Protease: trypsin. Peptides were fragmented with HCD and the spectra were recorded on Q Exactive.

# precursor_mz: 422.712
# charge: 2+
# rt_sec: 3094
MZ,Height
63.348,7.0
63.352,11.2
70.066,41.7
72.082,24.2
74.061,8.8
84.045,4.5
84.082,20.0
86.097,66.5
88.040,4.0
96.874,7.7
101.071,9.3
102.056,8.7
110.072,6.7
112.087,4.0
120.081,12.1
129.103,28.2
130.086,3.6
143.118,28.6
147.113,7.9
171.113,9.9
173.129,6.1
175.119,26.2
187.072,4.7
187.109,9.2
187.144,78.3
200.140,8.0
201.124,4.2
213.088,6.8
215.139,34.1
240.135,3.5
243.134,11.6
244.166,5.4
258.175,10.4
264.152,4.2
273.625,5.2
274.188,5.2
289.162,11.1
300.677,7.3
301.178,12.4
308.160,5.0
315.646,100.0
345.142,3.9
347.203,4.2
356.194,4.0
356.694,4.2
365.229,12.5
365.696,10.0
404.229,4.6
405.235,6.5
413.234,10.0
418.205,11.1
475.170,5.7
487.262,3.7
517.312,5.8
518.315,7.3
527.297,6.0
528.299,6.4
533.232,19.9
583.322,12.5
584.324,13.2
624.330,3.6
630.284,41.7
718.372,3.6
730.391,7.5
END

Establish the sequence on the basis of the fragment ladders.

With a charge of 2+, the precursor at m/z 422.712 amounts to 843.409 Da as a neutral molecule.

y series, C-terminal residue first, counted from water plus a proton (19.018):
y1 175.119: +156.101 = R
y2 289.162: +114.043 = N
y3 418.205: +129.043 = E
y4 533.232: +115.027 = a mass that would fit D
y5 630.284: +97.052 = P
What is left from the last y ion to MH+: 214.13 = perhaps L/I + T (order unknown)

These singly charged ions give only part of the sequence: (214.13 Da)P(115.027 Da)ENR.

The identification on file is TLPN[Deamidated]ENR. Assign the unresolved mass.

TL weighs 214.132, for the gap of 214.13.
N[Deamidated] weighs 115.027, for the gap of 115.027.
Its calculated mass is 843.409 Da, and the precursor gives 843.409.

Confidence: near certain, 98%
Fragment matches:
  175.12 y1
  289.16 y2
  418.21 y3
  533.23 y4
  630.28 y5
  315.65 y5^2
  215.14 b2
  74.06 a1
  187.14 a2
  213.09 internal PN[Deamidated]
  70.07 P immonium
  84.05 E-H2O immonium
  86.10 L/I immonium
  102.06 E immonium
  112.09 R-NH3 immonium